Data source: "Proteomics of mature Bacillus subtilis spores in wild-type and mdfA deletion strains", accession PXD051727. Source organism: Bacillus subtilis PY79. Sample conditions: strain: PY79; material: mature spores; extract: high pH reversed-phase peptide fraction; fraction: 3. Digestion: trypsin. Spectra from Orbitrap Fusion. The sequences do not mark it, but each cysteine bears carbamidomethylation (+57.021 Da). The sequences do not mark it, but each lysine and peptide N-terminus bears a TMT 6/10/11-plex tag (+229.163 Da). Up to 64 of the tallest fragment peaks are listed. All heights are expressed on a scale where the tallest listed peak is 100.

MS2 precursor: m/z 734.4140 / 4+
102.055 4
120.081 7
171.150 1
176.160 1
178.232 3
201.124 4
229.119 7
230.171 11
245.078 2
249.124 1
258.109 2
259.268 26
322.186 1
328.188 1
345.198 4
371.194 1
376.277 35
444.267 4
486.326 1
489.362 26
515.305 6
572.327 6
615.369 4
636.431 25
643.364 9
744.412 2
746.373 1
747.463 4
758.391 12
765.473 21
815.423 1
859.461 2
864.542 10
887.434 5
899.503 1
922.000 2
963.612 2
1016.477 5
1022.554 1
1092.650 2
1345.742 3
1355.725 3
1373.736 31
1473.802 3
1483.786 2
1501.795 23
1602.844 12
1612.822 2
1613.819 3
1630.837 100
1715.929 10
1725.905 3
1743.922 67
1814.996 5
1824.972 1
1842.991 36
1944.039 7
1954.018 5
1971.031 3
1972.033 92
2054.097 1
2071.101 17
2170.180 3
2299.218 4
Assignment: DVAGADEEKQELVEVVEFLK
Assignment confidence: 99%
Molecular formula: C123[13C]12H219N26[15N]3O42
Share of listed intensity explained: 94%
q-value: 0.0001
Protein: ATP-dependent zinc metalloprotease FtsH (ftsH, P37476)
Organism: Bacillus subtilis
Precursor neutral mass: 2933.627 Da
Stretches of unproven order: none
Identified fragments: 1630.837: b11 | 1972.033: b14 | 1743.922: b12 | 1842.991: b13 | 376.277: y1 | 1373.736: b9 | 489.362: y2 | 636.431: y3 | 1501.795: b10 | 765.473: y4 | 2071.101: b15 | 1602.844: a11 | 758.391: b6 | 230.171: cleaved tag | 1715.929: a12 | 864.542: y5 | 643.364: b5 | 229.119: internal-VE | 120.081: Imm-F | 1944.039: a14 | 572.327: b4 | 515.305: b3 | 887.434: b7 | 1954.018: b14-H2O | 1814.996: a13 | 1016.477: b8 | 2299.218: b17 | 345.198: b1 | 201.124: internal-VE-CO | 747.463: y4-H2O | 102.055: Imm-E | 444.267: b2 | 615.369: a5 | 1725.905: b12-H2O | 1613.819: b11-NH3 | 2170.180: b16 | 1473.802: a10 | 1355.725: b9-H2O | 1345.742: a9 | 922.000: b13^2 | 963.612: y6 | 258.109: internal-QE | 245.078: internal-DE | 744.412: internal-EEKQ | 1092.650: y7 | 1483.786: b10-H2O | 1612.822: b11-H2O | 1824.972: b13-H2O | 328.188: internal-VEV | 486.326: internal-KQ | 371.194: internal-QEL